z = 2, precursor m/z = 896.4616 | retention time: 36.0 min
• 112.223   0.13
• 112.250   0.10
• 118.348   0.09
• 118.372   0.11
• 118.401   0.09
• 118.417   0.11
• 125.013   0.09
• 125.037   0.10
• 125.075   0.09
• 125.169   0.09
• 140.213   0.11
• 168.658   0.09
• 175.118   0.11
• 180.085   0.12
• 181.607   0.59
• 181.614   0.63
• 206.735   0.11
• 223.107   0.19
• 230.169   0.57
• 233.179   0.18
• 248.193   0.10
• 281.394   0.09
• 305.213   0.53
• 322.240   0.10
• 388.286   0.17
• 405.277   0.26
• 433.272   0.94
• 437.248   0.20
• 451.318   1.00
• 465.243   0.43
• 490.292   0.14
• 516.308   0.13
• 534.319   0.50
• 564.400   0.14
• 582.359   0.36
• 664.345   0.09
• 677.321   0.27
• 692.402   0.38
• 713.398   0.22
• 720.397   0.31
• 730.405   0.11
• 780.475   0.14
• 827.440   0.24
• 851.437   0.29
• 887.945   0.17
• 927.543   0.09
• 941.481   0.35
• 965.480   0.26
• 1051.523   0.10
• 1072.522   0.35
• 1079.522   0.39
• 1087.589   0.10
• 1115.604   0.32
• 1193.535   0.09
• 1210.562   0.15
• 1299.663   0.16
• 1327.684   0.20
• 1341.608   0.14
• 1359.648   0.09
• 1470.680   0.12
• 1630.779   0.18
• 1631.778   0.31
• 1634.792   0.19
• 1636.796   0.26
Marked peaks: y(1) 451.318 | y(2) 582.359 | y(3) 713.398 | y(4) 827.440 | y(5) 941.481 | y(6) 1072.522 | y(8) 1359.648 | b(1) 433.272 | b(2) 534.319 | b(3) 720.397 | b(4) 851.437 | b(5) 965.480 | b(6) 1079.522 | b(7) 1210.562 | b(8) 1341.608 | b(2)-18 516.308 | b(7)-17 1193.535 | a(1) 405.277 | a(3) 692.402 | a(6) 1051.523 | precursor-17^2 887.945 | whole tag 305.213
Sequences that fit:
* [+304.2071]-QTWMNNMMK[+304.2071]	0.99
PTMs: a TMTpro tag on the N-terminus and a TMTpro tag on K9
Molecular formula: C65[13C]14H128N16[15N]4O20S3
Theoretical neutral mass: 1790.9127 Da
Precursor mass error: -2.3 ppm
Intensity explained: 49%
Bonds covered: 8 of 8
Neutral mass: 1790.909 Da
Stretches of unproven order: none

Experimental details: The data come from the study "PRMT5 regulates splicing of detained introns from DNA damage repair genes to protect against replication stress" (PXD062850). The specimen is from Homo sapiens. Recorded for this sample: material: Merkel cell carcinoma cells. The proteins underwent trypsin digestion. MS instrument: Orbitrap Eclipse | fragmentation: HCD.